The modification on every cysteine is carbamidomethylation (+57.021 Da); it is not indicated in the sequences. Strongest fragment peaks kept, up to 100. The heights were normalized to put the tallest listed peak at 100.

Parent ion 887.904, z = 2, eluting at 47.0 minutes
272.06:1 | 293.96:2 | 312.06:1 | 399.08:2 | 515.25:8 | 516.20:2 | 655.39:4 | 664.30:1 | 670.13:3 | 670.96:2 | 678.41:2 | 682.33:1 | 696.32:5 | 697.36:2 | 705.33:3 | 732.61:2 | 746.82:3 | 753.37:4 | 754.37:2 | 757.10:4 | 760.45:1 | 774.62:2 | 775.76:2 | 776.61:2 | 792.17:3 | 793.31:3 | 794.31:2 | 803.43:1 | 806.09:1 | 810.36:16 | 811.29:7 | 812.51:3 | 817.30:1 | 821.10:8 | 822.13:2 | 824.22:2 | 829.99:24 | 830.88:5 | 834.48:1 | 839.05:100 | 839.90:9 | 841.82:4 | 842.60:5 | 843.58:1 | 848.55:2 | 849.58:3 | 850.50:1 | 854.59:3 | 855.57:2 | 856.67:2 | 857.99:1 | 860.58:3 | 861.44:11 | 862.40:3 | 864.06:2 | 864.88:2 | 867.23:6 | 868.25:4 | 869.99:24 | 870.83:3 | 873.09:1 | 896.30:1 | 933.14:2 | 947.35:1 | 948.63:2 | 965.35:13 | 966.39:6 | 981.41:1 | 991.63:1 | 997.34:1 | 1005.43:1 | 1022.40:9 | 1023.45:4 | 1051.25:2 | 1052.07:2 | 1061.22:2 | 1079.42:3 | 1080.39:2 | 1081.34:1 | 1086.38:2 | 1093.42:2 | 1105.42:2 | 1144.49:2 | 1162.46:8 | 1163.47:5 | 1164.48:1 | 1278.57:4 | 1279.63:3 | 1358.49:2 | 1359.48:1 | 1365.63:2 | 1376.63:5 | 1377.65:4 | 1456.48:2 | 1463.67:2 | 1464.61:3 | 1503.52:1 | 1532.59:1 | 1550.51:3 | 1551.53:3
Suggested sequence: SHSSPSLNPDAS(+79.97)PVTAK
Confidence: 99%
PTMs: phosphorylation on S12; Intensity explained: 51%; Backbone bonds with an ion: 8 of 16; Protein match: PH and SEC7 domain-containing protein 3 (Psd3, Q2PFD7); Protein positions: 998-1014; Observed mass: 1773.793 Da; Residues the ladder does not order: S1-H2, P5-L7, P9-D10, P13-K17
Peak assignments: 515.25: y5 | 753.37: y7 | 965.35: y9 | 1079.42: y10 | 1376.63: y13 | 1463.67: y14 | 775.76: y15++ | 696.32: b7 | 810.36: b8 | 1022.40: b10 | 1093.42: b11 | 655.39: y7-H3PO4 | 1278.57: y13-H3PO4 | 1365.63: y14-H3PO4 | 793.31: b8-NH3 | 1162.46: b12-H3PO4 | 839.05: parent-H3PO4++ | 516.20: y5 M+1 | 697.36: b7 M+1 | 754.37: y7 M+1 | 794.31: b8-NH3 M+1 | 811.29: b8 M+1 | 966.39: y9 M+1 | 1023.45: b10 M+1 | 1080.39: y10 M+1 | 1163.47: b12-H3PO4 M+1 | 1377.65: y13 M+1

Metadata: The material is from Mus musculus. Hippocampus lysed in 2% SDS with protease/phosphatase inhibitors, FASP digestion with LysC/trypsin, C18 desalting, TiO2 phosphopeptide enrichment; 300 ng injected, randomized; NanoAcquity UPLC with Orbitrap Elite LC-MS/MS. The sample: material: hippocampus; time: 9 months of age; extract: TiO2-enriched phosphopeptides. The digesting enzyme was trypsin. Spectra from LTQ Orbitrap Elite, fragmentation method CID. MS2 resolution: low (0.5 m/z tolerance).